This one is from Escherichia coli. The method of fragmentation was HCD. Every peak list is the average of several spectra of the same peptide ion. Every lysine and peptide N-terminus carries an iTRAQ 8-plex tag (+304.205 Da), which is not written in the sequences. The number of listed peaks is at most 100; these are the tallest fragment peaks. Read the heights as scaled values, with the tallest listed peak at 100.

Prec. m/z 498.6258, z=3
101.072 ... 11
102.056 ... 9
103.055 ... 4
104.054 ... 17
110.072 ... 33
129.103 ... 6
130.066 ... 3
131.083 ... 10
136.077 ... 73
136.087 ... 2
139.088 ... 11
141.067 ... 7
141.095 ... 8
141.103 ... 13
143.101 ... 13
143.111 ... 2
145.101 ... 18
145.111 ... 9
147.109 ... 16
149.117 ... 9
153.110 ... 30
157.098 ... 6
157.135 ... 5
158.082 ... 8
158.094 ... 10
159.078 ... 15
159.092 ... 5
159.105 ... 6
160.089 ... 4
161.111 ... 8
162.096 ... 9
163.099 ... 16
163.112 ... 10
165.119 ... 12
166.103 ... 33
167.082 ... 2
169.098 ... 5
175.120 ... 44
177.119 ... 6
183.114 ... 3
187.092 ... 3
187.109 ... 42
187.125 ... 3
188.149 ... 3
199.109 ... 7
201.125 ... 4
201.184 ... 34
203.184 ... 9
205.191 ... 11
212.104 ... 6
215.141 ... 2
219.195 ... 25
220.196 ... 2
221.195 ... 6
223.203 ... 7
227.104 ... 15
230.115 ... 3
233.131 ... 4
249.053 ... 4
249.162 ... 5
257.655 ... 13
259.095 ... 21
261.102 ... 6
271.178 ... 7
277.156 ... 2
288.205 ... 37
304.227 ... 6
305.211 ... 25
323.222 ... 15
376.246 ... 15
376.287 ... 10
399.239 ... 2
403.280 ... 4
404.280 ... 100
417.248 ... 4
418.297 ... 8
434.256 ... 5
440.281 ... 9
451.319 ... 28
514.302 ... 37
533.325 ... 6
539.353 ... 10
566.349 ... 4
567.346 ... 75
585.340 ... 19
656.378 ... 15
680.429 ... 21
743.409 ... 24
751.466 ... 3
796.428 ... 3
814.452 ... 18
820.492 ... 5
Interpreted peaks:
175.120,y1 +R
288.205,y2 +I
417.248,y3 +E
514.302,y4 +P
257.655,y4++
585.340,y5 +A
656.378,y6 +A
743.409,y7 +S
814.452,y8 +A
404.280,b1 +V
567.346,b2 +Y
680.429,b3 +L
751.466,b4 +A
158.094,y1-NH3
271.178,y2-NH3
399.239,y3-H2O
820.492,b5-H2O
376.287,a1
539.353,a2
131.083,AS-CO internal
141.067,AS-H2O internal
141.103,AP-CO internal
159.078,AS internal
169.098,AP internal
199.109,PE-CO internal
212.104,ASA-H2O internal
227.104,PE internal
230.115,ASA internal
249.162,YL-CO internal
277.156,YL internal
102.056,E immonium
136.077,Y immonium
305.211,intact tag
Interpretation: VYLASAAPEIR (prob. 0.99)
Cleavages seen: 10 of 10
Taxon: Escherichia coli